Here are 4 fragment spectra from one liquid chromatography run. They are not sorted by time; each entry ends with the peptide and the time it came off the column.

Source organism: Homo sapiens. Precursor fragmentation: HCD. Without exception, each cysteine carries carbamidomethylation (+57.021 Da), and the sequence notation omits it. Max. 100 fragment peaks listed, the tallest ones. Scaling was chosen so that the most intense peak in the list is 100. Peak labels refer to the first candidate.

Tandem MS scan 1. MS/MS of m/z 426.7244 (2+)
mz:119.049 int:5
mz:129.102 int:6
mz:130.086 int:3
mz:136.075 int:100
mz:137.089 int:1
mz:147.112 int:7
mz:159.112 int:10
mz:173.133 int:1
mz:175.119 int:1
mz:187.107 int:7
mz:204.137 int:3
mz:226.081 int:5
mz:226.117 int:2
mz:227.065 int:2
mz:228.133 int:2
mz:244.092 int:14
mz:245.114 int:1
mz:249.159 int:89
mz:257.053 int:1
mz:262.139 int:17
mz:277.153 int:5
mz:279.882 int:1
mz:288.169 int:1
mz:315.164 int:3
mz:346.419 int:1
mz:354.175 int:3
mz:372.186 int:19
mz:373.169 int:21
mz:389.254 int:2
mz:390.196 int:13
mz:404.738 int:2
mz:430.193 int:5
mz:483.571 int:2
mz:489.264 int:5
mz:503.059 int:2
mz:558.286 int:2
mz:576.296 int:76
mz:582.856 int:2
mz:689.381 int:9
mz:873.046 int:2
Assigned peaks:
y1 +K	147.11
y2 +D	262.14
y3 +Q	390.20
y4 +V	489.26
y5 +S	576.30
y6 +I	689.38
b2 +YI	277.15
y1-H2O	129.10
y1-NH3	130.09
y2-NH3	245.11
y3-H2O	372.19
y3-NH3	373.17
y5-H2O	558.29
a2	249.16
int SV-CO	159.11
int SV	187.11
int VQ	228.13
int QD	244.09
int SVQ	315.16
int SVQD	430.19
imm Y	136.08
Candidate: YISVQDK
Probability: 0.99
Alternative assignments: -
RT: 32.5 min

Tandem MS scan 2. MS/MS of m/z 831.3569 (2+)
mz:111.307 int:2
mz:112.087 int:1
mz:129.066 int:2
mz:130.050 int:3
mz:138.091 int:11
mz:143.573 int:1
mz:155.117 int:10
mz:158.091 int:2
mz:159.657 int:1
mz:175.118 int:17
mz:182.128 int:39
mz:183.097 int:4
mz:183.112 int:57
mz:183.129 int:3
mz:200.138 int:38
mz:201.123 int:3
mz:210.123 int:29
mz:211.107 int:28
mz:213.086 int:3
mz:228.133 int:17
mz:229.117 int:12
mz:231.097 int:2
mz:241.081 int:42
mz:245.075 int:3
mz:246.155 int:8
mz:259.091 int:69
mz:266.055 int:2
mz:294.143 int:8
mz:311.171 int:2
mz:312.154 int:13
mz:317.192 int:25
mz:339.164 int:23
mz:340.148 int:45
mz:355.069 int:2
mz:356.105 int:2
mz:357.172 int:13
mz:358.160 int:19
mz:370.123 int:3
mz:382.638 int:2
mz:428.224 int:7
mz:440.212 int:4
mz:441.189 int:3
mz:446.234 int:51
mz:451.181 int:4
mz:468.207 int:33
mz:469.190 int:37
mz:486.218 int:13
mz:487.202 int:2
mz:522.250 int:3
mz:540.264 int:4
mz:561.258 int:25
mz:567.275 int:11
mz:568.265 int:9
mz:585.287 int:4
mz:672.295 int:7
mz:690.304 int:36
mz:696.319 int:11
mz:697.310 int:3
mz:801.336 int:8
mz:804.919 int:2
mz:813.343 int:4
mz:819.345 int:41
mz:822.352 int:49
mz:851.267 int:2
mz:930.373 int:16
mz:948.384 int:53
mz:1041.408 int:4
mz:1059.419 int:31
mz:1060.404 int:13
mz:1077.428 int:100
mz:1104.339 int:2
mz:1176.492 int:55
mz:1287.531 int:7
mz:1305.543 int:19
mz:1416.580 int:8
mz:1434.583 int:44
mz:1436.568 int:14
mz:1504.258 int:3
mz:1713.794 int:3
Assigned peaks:
y1 +R	175.12
y2 +A	246.16
y3 +A	317.19
y4 +E	446.23
y5 +D	561.26
y6 +E	690.30
y7 +E	819.35
y8 +E	948.38
y9 +E	1077.43
y10 +V	1176.49
y11 +E	1305.54
y12 +E	1434.58
b2 +QV	228.13
b3 +E	357.17
b4 +E	486.22
b5 +V	585.29
y1-NH3	158.09
y4-H2O	428.22
y6-H2O	672.30
y7-H2O	801.34
y8-H2O	930.37
y9-H2O	1059.42
y9-NH3	1060.40
y11-H2O	1287.53
b2-H2O	210.12
b2-NH3	211.11
b3-H2O	339.16
b3-NH3	340.15
b4-H2O	468.21
b4-NH3	469.19
b5-H2O	567.28
b5-NH3	568.27
b6-H2O	696.32
a2	200.14
precursor-H2O(2+)	822.35
int VE-CO	201.12
int VE	229.12
int EE-CO	231.10
int EE-H2O	241.08
int ED	245.08
int EE	259.09
int VEE	358.16
int EEVE	487.20
imm R-NH3	112.09
Candidate: QVEEVEEEEDEAAR
Probability: 0.99
Alternative assignments: -
RT: 28.8 min

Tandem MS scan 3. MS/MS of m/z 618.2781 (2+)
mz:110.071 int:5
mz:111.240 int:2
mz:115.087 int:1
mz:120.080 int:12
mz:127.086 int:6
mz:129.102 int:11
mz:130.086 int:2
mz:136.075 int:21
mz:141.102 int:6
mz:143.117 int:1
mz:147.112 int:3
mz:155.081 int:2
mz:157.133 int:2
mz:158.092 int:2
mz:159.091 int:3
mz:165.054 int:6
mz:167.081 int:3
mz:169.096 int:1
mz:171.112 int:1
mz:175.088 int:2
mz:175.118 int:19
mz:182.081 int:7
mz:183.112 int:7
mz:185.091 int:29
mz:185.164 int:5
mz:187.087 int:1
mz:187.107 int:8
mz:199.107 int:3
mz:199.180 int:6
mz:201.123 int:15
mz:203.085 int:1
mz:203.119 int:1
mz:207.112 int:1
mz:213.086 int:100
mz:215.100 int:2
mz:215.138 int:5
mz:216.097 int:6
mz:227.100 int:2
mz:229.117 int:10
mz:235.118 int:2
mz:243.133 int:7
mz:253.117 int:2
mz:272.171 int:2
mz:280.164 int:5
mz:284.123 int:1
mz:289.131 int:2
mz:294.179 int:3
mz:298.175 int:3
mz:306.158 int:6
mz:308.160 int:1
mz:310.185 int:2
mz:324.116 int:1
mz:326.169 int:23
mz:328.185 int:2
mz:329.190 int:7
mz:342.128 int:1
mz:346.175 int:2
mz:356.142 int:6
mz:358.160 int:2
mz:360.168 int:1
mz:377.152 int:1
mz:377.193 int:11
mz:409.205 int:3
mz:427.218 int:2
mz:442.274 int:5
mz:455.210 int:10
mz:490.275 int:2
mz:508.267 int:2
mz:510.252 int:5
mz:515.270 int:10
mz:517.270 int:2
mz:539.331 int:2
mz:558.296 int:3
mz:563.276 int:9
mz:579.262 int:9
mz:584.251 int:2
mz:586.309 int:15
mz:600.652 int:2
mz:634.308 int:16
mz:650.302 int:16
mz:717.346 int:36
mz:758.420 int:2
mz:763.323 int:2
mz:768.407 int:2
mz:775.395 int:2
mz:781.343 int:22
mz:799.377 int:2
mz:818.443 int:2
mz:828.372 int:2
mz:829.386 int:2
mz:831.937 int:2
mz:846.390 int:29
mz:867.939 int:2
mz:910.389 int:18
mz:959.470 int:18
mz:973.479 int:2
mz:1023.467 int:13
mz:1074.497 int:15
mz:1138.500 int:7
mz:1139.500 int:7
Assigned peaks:
y1 +R	175.12
y2 +M	306.16
y3 +A	377.19
y4 +W	563.28
y5 +A	634.31
y6 +M[+15.9949]	781.34
y7 +E	910.39
y8 +I	1023.47
y9 +D	1138.50
b2 +PD	213.09
b3 +I	326.17
b4 +E	455.21
y1-NH3	158.09
y2-NH3	289.13
y3-NH3	360.17
y6-CH4SO	717.35
y7-CH4SO	846.39
y8-CH4SO	959.47
y9-CH4SO	1074.50
b3-H2O	308.16
a2	185.09
a3	298.18
a4	427.22
int AM-CO	175.09
int DI-CO	201.12
int AM	203.09
int IE-CO	215.14
int DI	229.12
int IE	243.13
int DIE	358.16
imm W	159.09
y9 M+1	1139.50
Candidate: PDIEM[+15.9949]AWAMR
Probability: 0.99
Alternative assignments: -
RT: 47.2 min

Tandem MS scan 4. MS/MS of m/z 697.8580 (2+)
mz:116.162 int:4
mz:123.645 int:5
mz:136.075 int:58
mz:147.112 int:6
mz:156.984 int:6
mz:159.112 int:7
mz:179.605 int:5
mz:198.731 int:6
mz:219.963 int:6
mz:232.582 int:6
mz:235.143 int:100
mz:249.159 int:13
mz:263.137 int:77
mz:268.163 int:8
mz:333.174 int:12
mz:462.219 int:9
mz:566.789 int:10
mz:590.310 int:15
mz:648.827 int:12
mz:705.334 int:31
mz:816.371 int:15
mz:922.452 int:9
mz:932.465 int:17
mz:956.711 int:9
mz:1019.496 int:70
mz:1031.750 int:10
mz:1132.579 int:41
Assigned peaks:
y1 +K	147.11
y3 +GE	333.17
y4 +E	462.22
y5 +K	590.31
y6 +D	705.33
y8 +VQ	932.47
y9 +S	1019.50
y10 +I	1132.58
y10(2+)	566.79
b2 +VY	263.14
y7-NH3	816.37
a2	235.14
imm Y	136.08
Candidate: VYISVQDKEGEK
Probability: 0.99
Alternative assignments: -
RT: 29.7 min